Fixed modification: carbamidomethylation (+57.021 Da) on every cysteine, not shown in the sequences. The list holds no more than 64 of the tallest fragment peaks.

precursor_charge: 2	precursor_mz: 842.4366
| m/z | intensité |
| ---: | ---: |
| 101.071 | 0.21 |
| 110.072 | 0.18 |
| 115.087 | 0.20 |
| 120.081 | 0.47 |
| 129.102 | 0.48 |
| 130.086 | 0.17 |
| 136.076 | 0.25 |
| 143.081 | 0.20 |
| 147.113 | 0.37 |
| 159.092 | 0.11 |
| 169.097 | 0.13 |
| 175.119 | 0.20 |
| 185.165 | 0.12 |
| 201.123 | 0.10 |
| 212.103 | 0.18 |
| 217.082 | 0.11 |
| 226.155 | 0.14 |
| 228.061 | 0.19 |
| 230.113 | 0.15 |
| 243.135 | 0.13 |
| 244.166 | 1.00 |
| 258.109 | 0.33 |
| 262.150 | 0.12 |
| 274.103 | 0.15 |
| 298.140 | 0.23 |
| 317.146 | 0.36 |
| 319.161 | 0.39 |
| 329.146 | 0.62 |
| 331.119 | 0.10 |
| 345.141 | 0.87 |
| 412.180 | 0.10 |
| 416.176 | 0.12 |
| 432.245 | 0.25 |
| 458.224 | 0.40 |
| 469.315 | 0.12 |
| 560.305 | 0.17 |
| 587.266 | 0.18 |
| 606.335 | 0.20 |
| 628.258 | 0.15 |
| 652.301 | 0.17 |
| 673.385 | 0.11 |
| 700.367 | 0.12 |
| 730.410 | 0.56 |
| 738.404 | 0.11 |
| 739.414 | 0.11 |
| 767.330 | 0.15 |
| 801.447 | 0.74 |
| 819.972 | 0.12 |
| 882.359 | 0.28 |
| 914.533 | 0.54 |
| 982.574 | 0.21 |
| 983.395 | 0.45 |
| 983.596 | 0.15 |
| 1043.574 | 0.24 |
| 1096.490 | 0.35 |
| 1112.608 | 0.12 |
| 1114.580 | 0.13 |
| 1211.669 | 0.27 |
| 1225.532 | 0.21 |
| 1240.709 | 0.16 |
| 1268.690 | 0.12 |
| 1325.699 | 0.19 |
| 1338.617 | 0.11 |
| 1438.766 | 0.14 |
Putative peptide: (+43.01)-VSEGGPAEIAGLQIGDK
Certainty: 99%
Other possibilities: n/a
Modifications: carbamylation on the N-terminus
Calculated monoisotopic mass: 1682.8475 Da
Mass error: +6.6 ppm
Bond coverage: 14 of 16
Protein match: Tax1-binding protein 3 (TAX1BP3, O14907)
Residues: 60-76
Organism: Homo sapiens
Order not shown by the fragments: P6-A7, G15-D16
Peaks accounted for:
- y8, 801.447
- y7, 730.410
- y9, 914.533
- y1-H2O, 129.102
- y3, 319.161
- y1, 147.113
- y12, 1211.669
- y4, 432.245
- y10, 1043.574
- internal PAE, 298.140
- Q immonium, 101.071
- b1, 143.081
- y12²⁺, 606.335
- a1, 115.087
- y14, 1325.699
- b2-H2O, 212.103
- y5, 560.305
- y1-NH3, 130.086
- internal SEG, 274.103
- b2, 230.113
- b4, 416.176
- y13, 1268.690
- y6, 673.385

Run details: In terms of species, the sample is from Homo sapiens. Experimental condition: material: cell line; strain: SNU119. The digest was prepared with trypsin. Fragmentation = HCD.